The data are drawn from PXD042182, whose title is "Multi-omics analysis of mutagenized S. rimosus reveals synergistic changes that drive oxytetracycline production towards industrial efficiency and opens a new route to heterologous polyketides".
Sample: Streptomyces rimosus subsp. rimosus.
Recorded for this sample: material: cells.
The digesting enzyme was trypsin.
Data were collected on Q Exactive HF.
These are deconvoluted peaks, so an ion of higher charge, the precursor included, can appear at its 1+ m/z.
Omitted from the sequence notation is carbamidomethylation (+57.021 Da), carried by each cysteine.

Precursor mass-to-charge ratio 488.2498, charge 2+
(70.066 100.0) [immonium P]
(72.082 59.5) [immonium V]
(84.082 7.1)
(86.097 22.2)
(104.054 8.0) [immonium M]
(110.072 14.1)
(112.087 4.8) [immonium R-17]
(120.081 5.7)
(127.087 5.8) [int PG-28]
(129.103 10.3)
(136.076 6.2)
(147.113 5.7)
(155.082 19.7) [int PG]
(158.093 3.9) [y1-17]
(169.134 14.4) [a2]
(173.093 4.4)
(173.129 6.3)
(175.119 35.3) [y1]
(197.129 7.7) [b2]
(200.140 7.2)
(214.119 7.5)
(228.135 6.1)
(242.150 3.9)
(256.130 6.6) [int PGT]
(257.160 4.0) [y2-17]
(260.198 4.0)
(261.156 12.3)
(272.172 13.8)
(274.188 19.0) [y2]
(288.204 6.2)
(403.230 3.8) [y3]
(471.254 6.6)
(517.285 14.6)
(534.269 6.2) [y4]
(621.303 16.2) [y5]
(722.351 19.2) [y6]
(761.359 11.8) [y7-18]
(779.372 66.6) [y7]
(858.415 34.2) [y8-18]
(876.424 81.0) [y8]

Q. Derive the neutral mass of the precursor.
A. Multiplying (m/z − 1.00728) by 2 gives a neutral mass of 974.485 Da.

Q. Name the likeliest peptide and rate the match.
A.
* VPGTSMEVR: very strong

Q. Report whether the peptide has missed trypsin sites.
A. There are none.

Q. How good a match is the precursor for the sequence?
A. Against the calculated m/z of 488.2500, the error is -0.5 ppm.

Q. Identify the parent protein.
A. Glucose-6-phosphate 1-dehydrogenase (zwf, A0ABY3ZA83), residues 411 to 419.